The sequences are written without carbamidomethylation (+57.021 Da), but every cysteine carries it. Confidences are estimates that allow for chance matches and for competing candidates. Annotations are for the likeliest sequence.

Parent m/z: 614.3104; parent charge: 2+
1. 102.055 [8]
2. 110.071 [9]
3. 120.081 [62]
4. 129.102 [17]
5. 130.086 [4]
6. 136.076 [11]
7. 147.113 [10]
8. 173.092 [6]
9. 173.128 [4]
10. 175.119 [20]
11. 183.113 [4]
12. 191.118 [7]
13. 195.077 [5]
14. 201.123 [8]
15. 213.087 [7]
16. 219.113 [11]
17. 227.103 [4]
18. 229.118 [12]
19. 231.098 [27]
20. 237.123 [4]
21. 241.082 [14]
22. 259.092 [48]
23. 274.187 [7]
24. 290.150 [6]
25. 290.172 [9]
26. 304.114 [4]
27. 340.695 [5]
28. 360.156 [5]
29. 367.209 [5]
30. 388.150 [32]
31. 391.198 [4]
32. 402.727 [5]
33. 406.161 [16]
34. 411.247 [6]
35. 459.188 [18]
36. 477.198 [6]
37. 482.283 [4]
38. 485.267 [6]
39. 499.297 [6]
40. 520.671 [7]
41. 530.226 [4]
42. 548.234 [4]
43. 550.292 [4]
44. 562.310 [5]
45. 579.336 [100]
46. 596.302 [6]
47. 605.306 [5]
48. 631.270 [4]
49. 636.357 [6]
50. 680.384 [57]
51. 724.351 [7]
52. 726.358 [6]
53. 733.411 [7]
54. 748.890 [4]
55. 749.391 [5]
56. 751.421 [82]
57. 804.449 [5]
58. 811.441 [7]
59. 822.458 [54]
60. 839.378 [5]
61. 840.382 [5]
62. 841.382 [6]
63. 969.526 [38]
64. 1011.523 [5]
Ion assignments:
579.336,y5
751.421,y7
120.081,immonium F
680.384,y6
822.458,y8
259.092,b2
969.526,y9
388.150,b3-H2O
231.098,a2
175.119,y1
459.188,b4-H2O
406.161,b3
241.082,b2-H2O
219.113,FA internal
290.172,y5++
110.071,immonium H
102.055,a1
274.187,y2
733.411,y7-H2O
191.118,FA-CO internal
173.092,AT internal
485.267,y9++
411.247,y3
290.150,FAA internal
477.198,b4
605.306,parent-H2O++
367.209,y7-H2O++
402.727,y8-H2O++
562.310,y5-NH3
804.449,y8-H2O
340.695,y6++
482.283,y4
530.226,b5-H2O
631.270,b6-H2O
391.198,FAAT internal
548.234,b5
Proposed sequence: EEFAATPAHVR (very strong)
Intensity explained: 80%
Observed mass: 1226.606 Da
Order not shown by the fragments: none

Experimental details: The proteins were cleaved with trypsin. The peptide ions were fragmented by HCD; the mass spectrometer was Orbitrap Exploris 480.